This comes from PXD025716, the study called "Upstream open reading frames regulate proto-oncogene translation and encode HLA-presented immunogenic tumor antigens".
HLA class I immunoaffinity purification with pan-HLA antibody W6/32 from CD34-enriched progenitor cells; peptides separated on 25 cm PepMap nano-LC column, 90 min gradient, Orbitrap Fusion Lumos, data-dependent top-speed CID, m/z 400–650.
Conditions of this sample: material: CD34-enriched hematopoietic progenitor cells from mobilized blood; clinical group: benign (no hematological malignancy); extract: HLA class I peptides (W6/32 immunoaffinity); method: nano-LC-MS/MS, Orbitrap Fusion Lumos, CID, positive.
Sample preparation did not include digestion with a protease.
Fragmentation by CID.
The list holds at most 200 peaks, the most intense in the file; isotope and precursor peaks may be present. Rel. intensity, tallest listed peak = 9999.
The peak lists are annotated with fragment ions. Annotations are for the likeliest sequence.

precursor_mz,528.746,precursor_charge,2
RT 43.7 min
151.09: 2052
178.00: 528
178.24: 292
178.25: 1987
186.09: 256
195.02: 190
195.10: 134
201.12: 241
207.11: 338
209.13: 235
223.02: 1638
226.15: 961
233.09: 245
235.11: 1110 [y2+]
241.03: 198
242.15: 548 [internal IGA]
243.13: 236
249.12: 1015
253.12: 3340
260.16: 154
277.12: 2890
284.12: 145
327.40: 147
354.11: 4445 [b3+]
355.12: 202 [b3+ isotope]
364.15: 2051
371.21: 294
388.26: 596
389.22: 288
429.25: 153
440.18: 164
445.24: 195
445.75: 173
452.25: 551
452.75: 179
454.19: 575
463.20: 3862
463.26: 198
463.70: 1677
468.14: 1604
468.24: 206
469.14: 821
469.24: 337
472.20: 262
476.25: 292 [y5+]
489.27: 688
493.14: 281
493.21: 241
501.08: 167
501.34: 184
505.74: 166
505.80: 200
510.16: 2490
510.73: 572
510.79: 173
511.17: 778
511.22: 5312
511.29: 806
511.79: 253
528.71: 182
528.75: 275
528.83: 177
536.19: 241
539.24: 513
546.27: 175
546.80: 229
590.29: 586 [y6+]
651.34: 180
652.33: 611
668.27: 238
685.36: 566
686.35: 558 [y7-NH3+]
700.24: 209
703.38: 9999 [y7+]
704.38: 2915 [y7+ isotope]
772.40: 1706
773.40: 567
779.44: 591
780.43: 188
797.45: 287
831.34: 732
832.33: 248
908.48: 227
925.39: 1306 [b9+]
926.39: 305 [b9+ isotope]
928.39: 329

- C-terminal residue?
  That is leucine or isoleucine (L/I).

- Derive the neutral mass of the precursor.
  Mass (neutral) 1055.477 Da, computed as (m/z − 1.00728) × 2.

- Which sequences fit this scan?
  SCYLNIGACL 98%

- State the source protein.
  Transmembrane protein 204 (TMEM204, Q9BSN7), residues 168 to 177.

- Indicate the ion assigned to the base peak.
  m/z 703.38 is labelled y7+, which refers to the last 7 residues (LNIGACL), charge 1+.

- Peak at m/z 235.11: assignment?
  mz=235.11; ion=y2+; description=the last 2 residues (CL), charge 1+